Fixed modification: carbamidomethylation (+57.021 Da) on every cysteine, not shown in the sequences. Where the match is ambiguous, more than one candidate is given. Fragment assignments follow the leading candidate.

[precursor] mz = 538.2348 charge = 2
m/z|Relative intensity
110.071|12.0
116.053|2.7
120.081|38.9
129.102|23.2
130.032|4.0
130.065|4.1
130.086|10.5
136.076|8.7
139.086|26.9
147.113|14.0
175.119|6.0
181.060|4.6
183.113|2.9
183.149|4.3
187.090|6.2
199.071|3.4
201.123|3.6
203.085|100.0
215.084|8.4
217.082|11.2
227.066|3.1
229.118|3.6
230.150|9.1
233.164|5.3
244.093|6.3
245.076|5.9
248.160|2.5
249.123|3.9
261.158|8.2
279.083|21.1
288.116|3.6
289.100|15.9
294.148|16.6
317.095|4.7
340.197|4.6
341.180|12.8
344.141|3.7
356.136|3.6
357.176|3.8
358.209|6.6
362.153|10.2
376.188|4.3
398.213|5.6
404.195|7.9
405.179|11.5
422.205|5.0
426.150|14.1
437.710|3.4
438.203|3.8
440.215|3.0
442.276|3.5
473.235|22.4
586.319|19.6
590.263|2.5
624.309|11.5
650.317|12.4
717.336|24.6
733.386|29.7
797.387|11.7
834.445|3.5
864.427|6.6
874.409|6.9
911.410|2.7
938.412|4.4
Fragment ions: 147.113 (y1), 294.148 (y2), 422.205 (y3), 650.317 (y5), 797.387 (y6), 279.083 (b2), 426.150 (b3), 129.102 (y1-18), 130.086 (y1-17), 230.150 (y2-64), 358.209 (y3-64), 404.195 (y3-18), 405.179 (y3-17), 473.235 (y4-64), 586.319 (y5-64), 733.386 (y6-64), 864.427 (y7-64), 215.084 (b2-64), 362.153 (b3-64), 590.263 (b5-64), 357.176 (internal LDQ), 376.188 (internal FLD), 120.081 (imm F)
Top hit: M[Oxidation]MFLDQM[Oxidation]K, probability 70%; or MM[Oxidation]FLDQM[Oxidation]K, probability 30%
Too few site-determining ions to place the modification firmly.
Precursor neutral mass: 1074.455 Da

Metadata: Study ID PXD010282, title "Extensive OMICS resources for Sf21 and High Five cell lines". Species listed for the study: Spodoptera frugiperda and Trichoplusia ni. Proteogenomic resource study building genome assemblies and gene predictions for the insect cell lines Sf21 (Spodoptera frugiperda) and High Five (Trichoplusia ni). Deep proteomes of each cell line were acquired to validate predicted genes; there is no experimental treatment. Proteolysis: trypsin. Multiply charged fragments may be listed at their singly charged m/z, since the data were charge-deconvoluted.